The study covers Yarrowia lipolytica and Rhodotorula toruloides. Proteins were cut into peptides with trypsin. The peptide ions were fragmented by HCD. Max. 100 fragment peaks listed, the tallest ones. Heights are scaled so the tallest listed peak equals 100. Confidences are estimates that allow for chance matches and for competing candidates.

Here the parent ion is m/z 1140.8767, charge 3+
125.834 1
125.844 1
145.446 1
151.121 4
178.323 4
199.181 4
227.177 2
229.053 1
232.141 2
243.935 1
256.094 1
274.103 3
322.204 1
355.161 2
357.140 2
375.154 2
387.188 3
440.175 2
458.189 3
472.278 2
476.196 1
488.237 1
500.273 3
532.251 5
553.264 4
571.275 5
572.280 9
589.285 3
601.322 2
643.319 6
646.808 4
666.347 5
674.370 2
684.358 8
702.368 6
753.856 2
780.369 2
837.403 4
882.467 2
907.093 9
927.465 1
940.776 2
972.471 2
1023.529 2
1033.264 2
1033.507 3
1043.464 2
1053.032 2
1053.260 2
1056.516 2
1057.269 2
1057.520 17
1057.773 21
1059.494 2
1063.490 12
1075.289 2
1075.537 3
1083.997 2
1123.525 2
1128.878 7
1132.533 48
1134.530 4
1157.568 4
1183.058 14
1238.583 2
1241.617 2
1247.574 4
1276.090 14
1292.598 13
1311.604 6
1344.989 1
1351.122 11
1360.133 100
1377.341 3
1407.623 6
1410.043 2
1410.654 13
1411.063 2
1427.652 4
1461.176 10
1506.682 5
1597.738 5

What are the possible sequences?
LISGETTPAGETPPTYEAVVDGTAPEGHAPNEGR
Assignment confidence: 99%

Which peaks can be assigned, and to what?
1360.133 is y27^2 | 1132.533 is y22^2 | 1183.058 is y23^2 | 1276.090 is y25^2 | 1410.654 is y28^2 | 1292.598 is y13 | 1063.490 is y10 | 1351.122 is y27-H2O^2 | 1461.176 is y29^2 | 572.280 is y5 | 684.358 is b7-H2O | 1407.623 is y14 | 1311.604 is y26^2 | 702.368 is b7 | 643.319 is y6 | 1506.682 is y15 | 532.251 is y10^2 | 1597.738 is y32^2 | 1247.574 is y24^2 | 199.181 is a2 | 553.264 is int PAGETP | 837.403 is y8 | 646.808 is y13^2 | 1134.530 is y11 | 1157.568 is b12 | 500.273 is b5 | 387.188 is int ISGE | 274.103 is int SGE | 227.177 is b2 | 232.141 is y2 | 1123.525 is y22-H2O^2 | 674.370 is a7 | 753.856 is y15^2 | 1238.583 is y24-H2O^2 | 375.154 is int SGET | 1056.516 is b11 | 1083.997 is y21^2 | 780.369 is y7 | 472.278 is a5 | 355.161 is int PAGE | 601.322 is b6 | 927.465 is b10 | 256.094 is int SGE-H2O

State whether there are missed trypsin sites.
No missed sites.